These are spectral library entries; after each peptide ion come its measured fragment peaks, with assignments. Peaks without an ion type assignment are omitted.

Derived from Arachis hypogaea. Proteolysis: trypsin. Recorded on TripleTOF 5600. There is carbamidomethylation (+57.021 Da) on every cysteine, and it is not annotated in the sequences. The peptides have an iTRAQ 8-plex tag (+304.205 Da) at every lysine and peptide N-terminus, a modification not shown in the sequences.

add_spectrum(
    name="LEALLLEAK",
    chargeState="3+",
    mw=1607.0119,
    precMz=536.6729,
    x=np.array([305.210, 418.294, 451.318, 519.343, 522.346, 547.335, 590.378, 618.372, 633.382, 764.475, 844.538]),
    relInt=np.array([15, 49, 30, 7, 31, 66, 14, 100, 9, 7, 28]),
    ion=["whole tag", "b(1)", "y(1)", "a(2)", "y(2)", "b(2)", "a(3)", "b(3)", "y(3)-18", "y(4)", "b(5)"]
)
Posterior probability: 99%